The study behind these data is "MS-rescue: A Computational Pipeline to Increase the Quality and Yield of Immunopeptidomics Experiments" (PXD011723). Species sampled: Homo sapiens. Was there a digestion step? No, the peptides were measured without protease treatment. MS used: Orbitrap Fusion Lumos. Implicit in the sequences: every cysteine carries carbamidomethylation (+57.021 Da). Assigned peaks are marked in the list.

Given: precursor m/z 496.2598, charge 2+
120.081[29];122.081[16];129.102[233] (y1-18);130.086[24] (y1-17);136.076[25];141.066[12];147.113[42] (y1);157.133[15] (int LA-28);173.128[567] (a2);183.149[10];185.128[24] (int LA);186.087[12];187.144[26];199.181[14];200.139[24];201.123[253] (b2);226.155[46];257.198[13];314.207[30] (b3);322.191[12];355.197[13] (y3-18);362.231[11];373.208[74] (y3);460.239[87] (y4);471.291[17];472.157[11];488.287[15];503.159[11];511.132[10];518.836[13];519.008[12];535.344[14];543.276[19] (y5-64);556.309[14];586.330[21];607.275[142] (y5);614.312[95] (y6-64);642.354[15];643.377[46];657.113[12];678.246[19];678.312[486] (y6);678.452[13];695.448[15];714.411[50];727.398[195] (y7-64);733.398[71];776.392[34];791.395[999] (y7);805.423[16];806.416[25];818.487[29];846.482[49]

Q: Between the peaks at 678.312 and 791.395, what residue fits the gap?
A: For a gap of 113.083, the match is leucine or isoleucine (L/I), with residue mass 113.084.

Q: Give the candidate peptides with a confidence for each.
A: SLLAM(+15.99)SPEK
Confidence: 99%

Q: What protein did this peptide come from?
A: Unconventional myosin-VIIb (MYO7B, Q6PIF6), residues 1577 to 1585.

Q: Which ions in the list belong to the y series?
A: y1, y3, y4, y5, y6 and y7.

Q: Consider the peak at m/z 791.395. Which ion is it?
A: m/z 791.395, ion y7, the last 7 residues (LAMSPEK), charge 1+.

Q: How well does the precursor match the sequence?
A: Calc. m/z 496.2601, error -0.5 ppm.